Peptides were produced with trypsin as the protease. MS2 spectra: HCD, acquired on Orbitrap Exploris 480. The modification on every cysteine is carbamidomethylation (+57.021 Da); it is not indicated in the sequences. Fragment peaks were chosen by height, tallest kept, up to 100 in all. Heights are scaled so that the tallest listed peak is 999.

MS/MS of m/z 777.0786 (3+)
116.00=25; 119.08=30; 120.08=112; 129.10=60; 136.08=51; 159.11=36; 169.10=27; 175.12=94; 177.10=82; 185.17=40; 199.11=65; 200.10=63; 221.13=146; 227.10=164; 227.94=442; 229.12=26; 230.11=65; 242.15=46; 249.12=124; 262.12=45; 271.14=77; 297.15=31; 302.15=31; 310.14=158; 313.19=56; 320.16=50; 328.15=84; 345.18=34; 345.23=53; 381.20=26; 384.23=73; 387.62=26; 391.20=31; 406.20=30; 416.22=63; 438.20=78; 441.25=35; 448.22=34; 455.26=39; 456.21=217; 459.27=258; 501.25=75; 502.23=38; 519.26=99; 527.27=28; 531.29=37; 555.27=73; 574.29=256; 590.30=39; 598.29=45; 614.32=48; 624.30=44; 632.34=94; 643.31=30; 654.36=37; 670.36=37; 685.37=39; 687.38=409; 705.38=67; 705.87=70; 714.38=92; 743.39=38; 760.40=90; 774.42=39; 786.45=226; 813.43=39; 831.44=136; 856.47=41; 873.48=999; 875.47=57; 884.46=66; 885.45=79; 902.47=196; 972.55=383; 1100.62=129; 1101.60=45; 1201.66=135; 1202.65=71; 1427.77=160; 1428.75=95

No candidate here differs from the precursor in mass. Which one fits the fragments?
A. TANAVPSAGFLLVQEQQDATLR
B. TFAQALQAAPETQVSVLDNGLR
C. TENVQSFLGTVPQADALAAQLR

Answer: B (TFAQALQAAPETQVSVLDNGLR).

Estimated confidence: 99%
Ion assignments:
ion	m/z
y1 +R	175.12
y3 +GL	345.23
y4 +N	459.27
y5 +D	574.29
y6 +L	687.38
y7 +V	786.45
y8 +S	873.48
y9 +V	972.55
y10 +Q	1100.62
y11 +T	1201.66
y13 +PE	1427.77
y13(2+)	714.38
b2 +TF	249.12
b3 +A	320.16
b4 +Q	448.22
b5 +A	519.26
b6 +L	632.34
b7 +Q	760.40
b8 +A	831.44
b9 +A	902.47
y6-NH3	670.36
y8-NH3	856.47
y13-H2O(2+)	705.38
y13-NH3(2+)	705.87
b3-H2O	302.15
b5-H2O	501.25
b5-NH3	502.23
b6-H2O	614.32
b8-H2O	813.43
b9-H2O	884.46
b9-NH3	885.45
a2	221.13
int AP	169.10
int PE-CO	199.11
int AQ	200.10
int PE	227.10
int LD	229.12
int TQ	230.11
int LQ	242.15
int AQA	271.14
int PET-H2O	310.14
int QAL	313.19
int PET	328.15
int AQAL	384.23
int TQVS	416.22
int QALQ	441.25
int PETQ	456.21
Imm-F	120.08